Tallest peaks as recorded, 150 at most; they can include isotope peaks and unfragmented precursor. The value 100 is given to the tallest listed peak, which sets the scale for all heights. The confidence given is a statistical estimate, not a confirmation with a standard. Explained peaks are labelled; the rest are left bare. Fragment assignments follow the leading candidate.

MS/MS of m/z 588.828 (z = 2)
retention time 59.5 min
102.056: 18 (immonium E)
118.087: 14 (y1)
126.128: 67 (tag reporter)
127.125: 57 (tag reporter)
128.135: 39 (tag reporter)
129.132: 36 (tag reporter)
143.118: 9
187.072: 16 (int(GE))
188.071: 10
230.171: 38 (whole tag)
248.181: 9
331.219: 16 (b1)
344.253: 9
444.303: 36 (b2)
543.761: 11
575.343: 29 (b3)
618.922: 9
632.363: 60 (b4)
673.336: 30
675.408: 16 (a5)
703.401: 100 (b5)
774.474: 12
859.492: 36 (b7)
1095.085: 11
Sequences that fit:
#1 (tmt)-TIMGAVGEAV: 0.99
Modified residues: a TMT 6/10/11-plex tag on the N-terminus | Molecular formula: C48[13C]4H90N11[15N]O16S | Explained intensity: 84% | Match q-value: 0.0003 | Source protein: Hemoglobin subunit alpha (hbaa1, Q803Z5) | Protein positions: 63-72 | Species: Danio rerio | Measured neutral mass: 1175.641 Da | Order not shown by the fragments: V6-G7, E8-A9

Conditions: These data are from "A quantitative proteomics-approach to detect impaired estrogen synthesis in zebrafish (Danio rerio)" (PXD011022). The analysed material came from Danio rerio. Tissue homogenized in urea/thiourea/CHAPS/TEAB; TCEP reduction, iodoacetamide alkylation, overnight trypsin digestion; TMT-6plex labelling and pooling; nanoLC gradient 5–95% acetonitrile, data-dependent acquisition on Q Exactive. Recorded for this sample: material: liver; time: 21 days exposure. The protein sample was treated with trypsin for digestion. The mass spectrometer was Q Exactive.